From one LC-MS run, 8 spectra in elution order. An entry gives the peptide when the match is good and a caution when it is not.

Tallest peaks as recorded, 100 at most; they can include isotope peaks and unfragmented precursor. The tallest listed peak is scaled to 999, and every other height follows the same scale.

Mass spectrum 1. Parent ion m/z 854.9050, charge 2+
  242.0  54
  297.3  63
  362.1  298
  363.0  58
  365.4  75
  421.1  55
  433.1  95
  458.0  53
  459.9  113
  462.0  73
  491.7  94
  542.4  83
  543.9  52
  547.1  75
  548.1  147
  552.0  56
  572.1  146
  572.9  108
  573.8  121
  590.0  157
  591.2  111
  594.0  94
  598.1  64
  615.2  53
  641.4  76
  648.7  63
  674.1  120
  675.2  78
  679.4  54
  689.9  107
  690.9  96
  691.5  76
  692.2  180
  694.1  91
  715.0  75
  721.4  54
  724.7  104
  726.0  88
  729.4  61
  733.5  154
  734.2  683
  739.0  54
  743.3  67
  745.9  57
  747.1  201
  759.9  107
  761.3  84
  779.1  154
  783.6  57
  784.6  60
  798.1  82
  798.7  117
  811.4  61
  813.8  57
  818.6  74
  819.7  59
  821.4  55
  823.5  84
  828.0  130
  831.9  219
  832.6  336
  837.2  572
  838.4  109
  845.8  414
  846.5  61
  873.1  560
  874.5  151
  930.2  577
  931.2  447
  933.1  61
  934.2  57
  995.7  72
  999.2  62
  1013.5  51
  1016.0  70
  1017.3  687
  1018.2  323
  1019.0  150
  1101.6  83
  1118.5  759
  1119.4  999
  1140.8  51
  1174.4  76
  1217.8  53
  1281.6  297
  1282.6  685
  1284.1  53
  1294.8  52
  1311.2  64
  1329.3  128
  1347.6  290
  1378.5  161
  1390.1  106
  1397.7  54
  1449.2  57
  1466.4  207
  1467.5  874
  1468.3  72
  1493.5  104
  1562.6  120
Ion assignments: 362.1 y(3), 548.1 y(5), 873.1 y(7), 930.2 y(8), 1017.3 y(9), 1118.5 y(10), 1281.6 y(11), 641.4 y(11)(2+), 1467.5 y(13), 734.2 y(13)(2+), 242.0 b(2), 692.2 b(6), 779.1 b(7), 1347.6 b(12), 1562.6 b(14), 674.1 b(6)-18, 761.3 b(7)-18, 845.8 precursor-18(2+), 363.0 y(3) 13C, 1018.2 y(9) 13C
Ranked matches:
  LQGQ[Deamidated]YTSGPC[Nethylmaleimide]SVSQK 75%
  LQGQYTSGPC[Nethylmaleimide]SVSQK selected as M+1 10%
The extra dalton could be deamidation or an isotope peak.
Neutral mass: 1707.795 Da

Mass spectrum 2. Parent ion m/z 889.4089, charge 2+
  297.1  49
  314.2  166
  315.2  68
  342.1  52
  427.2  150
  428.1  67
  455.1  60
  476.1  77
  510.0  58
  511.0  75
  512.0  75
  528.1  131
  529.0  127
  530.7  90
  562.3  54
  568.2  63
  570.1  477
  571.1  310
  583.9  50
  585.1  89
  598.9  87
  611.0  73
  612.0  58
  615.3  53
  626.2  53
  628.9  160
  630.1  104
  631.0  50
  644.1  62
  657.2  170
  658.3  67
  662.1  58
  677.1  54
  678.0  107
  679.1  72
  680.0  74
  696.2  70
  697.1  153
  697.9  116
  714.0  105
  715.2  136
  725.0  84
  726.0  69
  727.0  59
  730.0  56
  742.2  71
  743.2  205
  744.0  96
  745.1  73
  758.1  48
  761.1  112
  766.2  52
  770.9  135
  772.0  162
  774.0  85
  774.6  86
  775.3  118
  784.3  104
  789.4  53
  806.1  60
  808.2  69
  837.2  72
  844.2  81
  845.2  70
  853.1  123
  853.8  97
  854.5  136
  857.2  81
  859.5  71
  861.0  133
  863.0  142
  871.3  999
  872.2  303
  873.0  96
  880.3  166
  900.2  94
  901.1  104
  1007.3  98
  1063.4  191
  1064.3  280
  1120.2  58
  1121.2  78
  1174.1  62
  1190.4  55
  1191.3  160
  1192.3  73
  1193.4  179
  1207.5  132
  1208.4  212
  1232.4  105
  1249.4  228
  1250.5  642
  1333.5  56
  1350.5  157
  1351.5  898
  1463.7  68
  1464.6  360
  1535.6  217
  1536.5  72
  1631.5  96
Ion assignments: 570.1 y(4), 657.2 y(5), 900.2 y(7), 1063.4 y(8), 1249.4 y(10), 1350.5 y(11), 427.2 b(4), 528.1 b(5), 585.1 b(6), 1207.5 b(11), 455.1 y(3)-18, 1232.4 y(10)-17, 1333.5 y(11)-17, 297.1 b(3)-17, 511.0 b(5)-17, 568.2 b(6)-17, 696.2 b(7)-18, 1190.4 b(11)-17, 658.3 y(5) 13C
Ranked matches:
  NQALTGEYENSPYYK selected as M+1 90%
  NQALTGEYEN[Deamidated]SPYYK 5%
The extra dalton could be deamidation or an isotope peak.
Chemical formula: C79H113N19O28 | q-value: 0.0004 | Neutral mass: 1776.803 Da (M+1 peak)

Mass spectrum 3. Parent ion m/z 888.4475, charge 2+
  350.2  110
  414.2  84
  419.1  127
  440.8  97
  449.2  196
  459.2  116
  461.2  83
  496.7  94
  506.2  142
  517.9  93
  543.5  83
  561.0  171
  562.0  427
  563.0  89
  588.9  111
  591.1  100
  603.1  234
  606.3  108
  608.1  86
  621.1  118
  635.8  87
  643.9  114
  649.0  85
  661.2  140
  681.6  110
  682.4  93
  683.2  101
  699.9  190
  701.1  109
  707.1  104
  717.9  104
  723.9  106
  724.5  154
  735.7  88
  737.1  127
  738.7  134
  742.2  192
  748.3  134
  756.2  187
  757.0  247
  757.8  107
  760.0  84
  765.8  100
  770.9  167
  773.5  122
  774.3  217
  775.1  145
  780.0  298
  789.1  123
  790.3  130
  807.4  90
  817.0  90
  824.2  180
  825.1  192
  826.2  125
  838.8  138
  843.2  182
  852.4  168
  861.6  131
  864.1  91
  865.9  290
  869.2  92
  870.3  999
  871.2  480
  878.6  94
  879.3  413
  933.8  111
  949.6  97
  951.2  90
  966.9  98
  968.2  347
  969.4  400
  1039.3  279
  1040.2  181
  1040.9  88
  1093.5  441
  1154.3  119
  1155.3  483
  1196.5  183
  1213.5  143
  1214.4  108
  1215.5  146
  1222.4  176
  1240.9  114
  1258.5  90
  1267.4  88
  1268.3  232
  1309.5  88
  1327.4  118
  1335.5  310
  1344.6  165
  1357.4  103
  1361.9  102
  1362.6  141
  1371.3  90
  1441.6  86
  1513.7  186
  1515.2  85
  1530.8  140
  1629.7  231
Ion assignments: 449.2 y(4), 562.0 y(5), 661.2 y(6), 824.2 y(7), 968.2 y(9), 1039.3 y(10), 1154.3 y(11), 1267.4 y(12), 350.2 b(3), 621.1 b(6), 864.1 b(9), 951.2 b(10), 1213.5 b(12), 603.1 b(6)-18, 789.1 b(8)-18, 878.6 precursor-18(2+), 563.0 y(5) 13C, 1040.2 y(10) 13C, 1214.4 b(12) 13C
Ranked matches:
  VYSGTLDAGSYVLNTSK selected as M+1 99%
Chemical formula: C78H123N19O28 | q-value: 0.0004 | Neutral mass: 1774.880 Da (M+1 peak)

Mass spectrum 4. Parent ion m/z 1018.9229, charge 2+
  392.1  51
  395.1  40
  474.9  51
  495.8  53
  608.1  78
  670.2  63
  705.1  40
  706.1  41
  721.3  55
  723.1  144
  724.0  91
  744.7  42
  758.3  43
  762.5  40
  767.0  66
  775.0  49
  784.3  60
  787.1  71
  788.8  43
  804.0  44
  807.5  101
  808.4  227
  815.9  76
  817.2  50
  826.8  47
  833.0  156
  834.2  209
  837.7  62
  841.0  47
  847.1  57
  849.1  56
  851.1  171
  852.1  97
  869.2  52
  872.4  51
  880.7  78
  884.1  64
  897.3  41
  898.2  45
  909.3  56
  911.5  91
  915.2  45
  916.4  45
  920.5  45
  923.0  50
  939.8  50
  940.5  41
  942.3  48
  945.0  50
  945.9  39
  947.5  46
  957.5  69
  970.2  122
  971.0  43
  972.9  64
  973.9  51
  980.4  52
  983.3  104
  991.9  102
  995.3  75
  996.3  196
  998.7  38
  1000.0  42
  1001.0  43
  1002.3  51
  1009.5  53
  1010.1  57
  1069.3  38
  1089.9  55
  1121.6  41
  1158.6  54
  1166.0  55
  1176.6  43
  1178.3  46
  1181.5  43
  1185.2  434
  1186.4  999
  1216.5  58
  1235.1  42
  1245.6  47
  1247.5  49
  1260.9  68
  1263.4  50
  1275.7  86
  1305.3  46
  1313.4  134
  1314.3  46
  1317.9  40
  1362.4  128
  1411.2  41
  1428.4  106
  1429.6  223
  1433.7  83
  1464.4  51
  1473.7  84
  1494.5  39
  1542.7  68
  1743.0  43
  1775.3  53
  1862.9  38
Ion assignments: 1185.2 y(8), 1313.4 y(9), 1428.4 y(10), 608.1 b(5), 723.1 b(6), 851.1 b(7), 705.1 b(6)-18, 833.0 b(7)-18, 834.2 b(7)-17, 852.1 b(7) 13C, 1314.3 y(9) 13C
Ranked matches:
  TDDYLDQPC[Nethylmaleimide]C[Nethylmaleimide]ETINR selected as M+1 70%
Neutral mass: 2035.831 Da (M+1 peak)

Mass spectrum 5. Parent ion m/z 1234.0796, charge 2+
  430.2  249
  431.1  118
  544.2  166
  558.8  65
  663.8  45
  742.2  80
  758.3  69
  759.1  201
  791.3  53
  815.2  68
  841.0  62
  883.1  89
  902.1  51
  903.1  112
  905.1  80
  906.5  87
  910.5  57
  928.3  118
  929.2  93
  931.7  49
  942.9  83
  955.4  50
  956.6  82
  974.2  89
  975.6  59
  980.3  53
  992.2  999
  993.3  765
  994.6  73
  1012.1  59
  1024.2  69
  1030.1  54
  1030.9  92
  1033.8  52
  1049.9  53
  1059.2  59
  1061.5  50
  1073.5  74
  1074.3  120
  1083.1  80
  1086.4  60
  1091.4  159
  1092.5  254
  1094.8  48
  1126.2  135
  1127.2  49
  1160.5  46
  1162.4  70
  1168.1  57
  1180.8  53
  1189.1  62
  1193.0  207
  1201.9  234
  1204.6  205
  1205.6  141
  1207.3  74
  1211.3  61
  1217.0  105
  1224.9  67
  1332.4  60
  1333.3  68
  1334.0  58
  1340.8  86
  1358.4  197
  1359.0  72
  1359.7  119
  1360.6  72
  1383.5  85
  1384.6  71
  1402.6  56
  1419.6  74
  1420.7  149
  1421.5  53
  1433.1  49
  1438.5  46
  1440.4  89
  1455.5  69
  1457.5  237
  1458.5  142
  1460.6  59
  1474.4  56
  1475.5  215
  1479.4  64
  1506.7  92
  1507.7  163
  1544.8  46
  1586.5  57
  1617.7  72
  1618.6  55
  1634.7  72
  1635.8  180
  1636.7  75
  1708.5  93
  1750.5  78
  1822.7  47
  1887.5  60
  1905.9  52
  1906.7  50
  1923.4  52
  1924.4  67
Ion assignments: 430.2 y(4), 544.2 y(5), 758.3 y(7), 992.2 y(9), 1091.4 y(10), 1204.6 y(11), 1419.6 y(13), 1506.7 y(14), 1634.7 y(15), 1126.2 y(20)(2+), 1474.4 b(13), 1708.5 b(15), 1402.6 y(13)-17, 1617.7 y(15)-17, 815.2 b(7)-17, 1358.4 b(12)-17, 1457.5 b(13)-17, 993.3 y(9) 13C, 1205.6 y(11) 13C, 1458.5 b(13)-17 13C, 1618.6 y(15)-17 13C
Ranked matches:
  QSSVSC[Nethylmaleimide]DQSSQLVSM[Oxidation]TLNPVSK selected as M+1 55%
  QSSVSC[Nethylmaleimide]DQSSQ[Deamidated]LVSM[Oxidation]TLNPVSK 40%
The extra dalton could be deamidation or an isotope peak.
Protein match: Polymeric immunoglobulin receptor (Pigr, O70570) | Neutral mass: 2466.145 Da (M+1 peak)

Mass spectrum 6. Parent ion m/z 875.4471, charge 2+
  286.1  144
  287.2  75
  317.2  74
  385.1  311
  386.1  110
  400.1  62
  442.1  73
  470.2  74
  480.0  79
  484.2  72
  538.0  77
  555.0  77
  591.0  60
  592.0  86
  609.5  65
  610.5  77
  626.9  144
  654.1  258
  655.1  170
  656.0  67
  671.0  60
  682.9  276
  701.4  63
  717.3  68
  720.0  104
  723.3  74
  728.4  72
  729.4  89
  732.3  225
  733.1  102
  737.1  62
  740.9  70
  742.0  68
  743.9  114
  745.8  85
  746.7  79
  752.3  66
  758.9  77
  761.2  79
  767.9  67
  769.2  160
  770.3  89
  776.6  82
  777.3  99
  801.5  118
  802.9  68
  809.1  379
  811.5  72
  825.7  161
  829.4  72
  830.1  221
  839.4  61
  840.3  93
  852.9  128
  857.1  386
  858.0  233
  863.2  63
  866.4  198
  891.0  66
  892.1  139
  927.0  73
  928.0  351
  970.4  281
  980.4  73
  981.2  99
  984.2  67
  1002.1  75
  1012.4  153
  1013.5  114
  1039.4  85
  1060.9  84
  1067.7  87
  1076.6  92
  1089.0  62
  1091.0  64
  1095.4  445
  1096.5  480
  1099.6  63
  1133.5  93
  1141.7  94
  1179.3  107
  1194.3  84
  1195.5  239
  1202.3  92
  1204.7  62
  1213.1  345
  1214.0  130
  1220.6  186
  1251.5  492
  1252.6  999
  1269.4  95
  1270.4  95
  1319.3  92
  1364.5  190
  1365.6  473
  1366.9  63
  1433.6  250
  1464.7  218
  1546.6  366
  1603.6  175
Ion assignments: 317.2 y(3), 980.4 y(8), 1095.4 y(9), 1194.3 y(10), 1251.5 y(11), 1364.5 y(12), 682.9 y(12)(2+), 732.3 y(13)(2+), 286.1 b(2), 385.1 b(3), 769.2 b(7), 1012.4 b(9), 1269.4 b(11), 752.3 b(7)-17, 470.2 a(4), 386.1 b(3) 13C, 770.3 b(7) 13C, 1013.5 b(9) 13C, 1270.4 b(11) 13C
Ranked matches:
  VWVIGVDQDQEYLGK selected as M+1 80%
  VWVIGVDQ[Deamidated]DQEYLGK 15%
  VWVIGVDQDQ[Deamidated]EYLGK 5%
The extra dalton could be deamidation or an isotope peak.
Neutral mass: 1748.880 Da (M+1 peak)

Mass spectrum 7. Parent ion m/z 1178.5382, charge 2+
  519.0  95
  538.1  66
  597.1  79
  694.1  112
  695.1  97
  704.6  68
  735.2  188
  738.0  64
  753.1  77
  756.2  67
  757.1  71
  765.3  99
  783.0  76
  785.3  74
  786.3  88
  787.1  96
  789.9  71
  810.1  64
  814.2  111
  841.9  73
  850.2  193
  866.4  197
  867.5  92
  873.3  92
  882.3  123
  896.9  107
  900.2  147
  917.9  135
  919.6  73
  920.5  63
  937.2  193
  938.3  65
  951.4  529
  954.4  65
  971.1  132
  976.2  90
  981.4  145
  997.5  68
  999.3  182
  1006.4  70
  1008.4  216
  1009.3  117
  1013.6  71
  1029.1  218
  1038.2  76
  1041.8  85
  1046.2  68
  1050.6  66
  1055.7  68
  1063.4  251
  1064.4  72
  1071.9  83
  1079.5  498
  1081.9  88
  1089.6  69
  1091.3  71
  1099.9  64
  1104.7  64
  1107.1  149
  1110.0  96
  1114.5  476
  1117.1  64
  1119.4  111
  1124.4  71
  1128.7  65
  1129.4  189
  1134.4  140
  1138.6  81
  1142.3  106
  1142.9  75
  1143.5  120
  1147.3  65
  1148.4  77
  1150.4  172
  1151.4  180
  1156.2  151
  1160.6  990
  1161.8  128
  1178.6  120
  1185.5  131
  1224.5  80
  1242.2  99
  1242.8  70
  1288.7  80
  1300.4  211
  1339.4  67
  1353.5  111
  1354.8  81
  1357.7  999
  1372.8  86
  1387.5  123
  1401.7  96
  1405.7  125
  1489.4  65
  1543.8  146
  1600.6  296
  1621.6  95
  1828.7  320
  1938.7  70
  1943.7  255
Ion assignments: 694.1 y(6), 765.3 y(7), 866.4 y(8), 937.2 y(9), 1008.4 y(10), 1079.5 y(11), 1150.4 y(12), 1142.9 y(22)(2+), 976.2 b(9), 1401.7 b(14)-18, 867.5 y(8) 13C, 938.3 y(9) 13C, 1009.3 y(10) 13C
Ranked matches:
  AFVEVN[Deamidated]EEGTEAAAATAGMMTVR 75%
Neutral mass: 2355.062 Da

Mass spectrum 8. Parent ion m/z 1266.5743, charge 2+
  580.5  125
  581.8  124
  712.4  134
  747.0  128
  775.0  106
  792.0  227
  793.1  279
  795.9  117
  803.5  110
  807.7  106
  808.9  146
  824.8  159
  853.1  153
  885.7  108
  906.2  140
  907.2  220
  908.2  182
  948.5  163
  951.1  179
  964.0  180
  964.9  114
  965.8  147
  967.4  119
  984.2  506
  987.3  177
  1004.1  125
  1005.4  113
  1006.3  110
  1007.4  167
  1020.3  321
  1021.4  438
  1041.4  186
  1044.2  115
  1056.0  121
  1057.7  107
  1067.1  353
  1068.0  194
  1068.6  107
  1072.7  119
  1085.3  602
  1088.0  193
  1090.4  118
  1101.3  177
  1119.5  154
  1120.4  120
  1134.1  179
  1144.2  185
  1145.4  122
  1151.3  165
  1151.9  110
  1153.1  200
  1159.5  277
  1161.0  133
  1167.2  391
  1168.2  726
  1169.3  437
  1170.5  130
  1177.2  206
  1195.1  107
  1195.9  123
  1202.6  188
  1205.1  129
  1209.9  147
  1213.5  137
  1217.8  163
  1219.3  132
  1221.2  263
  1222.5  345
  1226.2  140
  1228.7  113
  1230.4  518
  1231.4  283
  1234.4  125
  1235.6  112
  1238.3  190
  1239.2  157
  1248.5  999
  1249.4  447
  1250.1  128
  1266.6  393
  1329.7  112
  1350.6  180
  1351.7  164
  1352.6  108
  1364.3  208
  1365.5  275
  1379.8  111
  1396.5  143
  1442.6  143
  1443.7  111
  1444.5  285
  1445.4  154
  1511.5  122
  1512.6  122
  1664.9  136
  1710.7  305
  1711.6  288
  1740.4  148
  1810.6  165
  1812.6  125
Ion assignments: no ion series assigned
Ranked matches: none found
Neutral mass: 2531.134 Da

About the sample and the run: The protease used was trypsin. Precursors were fragmented using CID; instrument: Orbitrap Fusion Lumos. Low-resolution MS/MS; allow 0.5 m/z on fragment masses.